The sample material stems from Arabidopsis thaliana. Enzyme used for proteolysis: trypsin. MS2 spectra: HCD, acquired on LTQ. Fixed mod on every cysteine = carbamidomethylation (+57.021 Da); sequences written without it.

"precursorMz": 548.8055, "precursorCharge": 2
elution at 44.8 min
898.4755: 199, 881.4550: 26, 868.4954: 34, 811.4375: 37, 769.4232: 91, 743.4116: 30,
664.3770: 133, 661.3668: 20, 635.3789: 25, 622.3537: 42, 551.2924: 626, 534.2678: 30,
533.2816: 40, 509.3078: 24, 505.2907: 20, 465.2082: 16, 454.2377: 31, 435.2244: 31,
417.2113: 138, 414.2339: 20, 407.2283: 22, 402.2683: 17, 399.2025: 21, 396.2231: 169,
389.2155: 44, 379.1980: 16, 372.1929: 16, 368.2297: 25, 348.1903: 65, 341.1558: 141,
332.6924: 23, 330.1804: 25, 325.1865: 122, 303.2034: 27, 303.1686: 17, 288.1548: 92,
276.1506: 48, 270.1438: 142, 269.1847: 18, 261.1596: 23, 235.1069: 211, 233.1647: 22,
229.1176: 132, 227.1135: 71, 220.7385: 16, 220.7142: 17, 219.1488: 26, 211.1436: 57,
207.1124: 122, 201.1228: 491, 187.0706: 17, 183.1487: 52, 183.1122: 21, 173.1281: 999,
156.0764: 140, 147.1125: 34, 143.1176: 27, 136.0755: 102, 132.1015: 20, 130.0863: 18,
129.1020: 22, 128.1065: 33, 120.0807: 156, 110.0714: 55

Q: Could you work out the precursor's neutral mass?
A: 1095.596 Da, from (m/z − 1.00728) × 2.

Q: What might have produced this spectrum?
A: DLVFGYVGVK
Estimated confidence: 0.99

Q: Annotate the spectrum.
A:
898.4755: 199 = ?, 881.4550: 26 = ?, 868.4954: 34 = y8+, 811.4375: 37 = ?, 769.4232: 91 = y7+, 743.4116: 30 = ?,
664.3770: 133 = ?, 661.3668: 20 = ?, 635.3789: 25 = ?, 622.3537: 42 = y6+, 551.2924: 626 = ?, 534.2678: 30 = ?,
533.2816: 40 = ?, 509.3078: 24 = ?, 505.2907: 20 = ?, 465.2082: 16 = ?, 454.2377: 31 = ?, 435.2244: 31 = ?,
417.2113: 138 = ?, 414.2339: 20 = ?, 407.2283: 22 = ?, 402.2683: 17 = y4+, 399.2025: 21 = ?, 396.2231: 169 = ?,
389.2155: 44 = ?, 379.1980: 16 = ?, 372.1929: 16 = ?, 368.2297: 25 = ?, 348.1903: 65 = ?, 341.1558: 141 = ?,
332.6924: 23 = ?, 330.1804: 25 = ?, 325.1865: 122 = ?, 303.2034: 27 = y3+, 303.1686: 17 = y6-NH3++, 288.1548: 92 = ?,
276.1506: 48 = ?, 270.1438: 142 = ?, 269.1847: 18 = ?, 261.1596: 23 = ?, 235.1069: 211 = ?, 233.1647: 22 = ?,
229.1176: 132 = b2+, 227.1135: 71 = ?, 220.7385: 16 = ?, 220.7142: 17 = ?, 219.1488: 26 = ?, 211.1436: 57 = ?,
207.1124: 122 = ?, 201.1228: 491 = a2+, 187.0706: 17 = ?, 183.1487: 52 = ?, 183.1122: 21 = ?, 173.1281: 999 = ?,
156.0764: 140 = ?, 147.1125: 34 = y1+, 143.1176: 27 = ?, 136.0755: 102 = Y immonium, 132.1015: 20 = ?, 130.0863: 18 = y1-NH3+,
129.1020: 22 = y1-H2O+, 128.1065: 33 = ?, 120.0807: 156 = F immonium, 110.0714: 55 = ?

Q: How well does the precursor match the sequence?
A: Since the calculated m/z is 548.8055, the error works out to 0.0 ppm.

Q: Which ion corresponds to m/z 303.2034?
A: Ion y3+ is the peak at m/z 303.2034: the last 3 residues (GVK), charge 1+.

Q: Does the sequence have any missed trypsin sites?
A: No missed cleavages.

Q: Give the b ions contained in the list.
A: b2.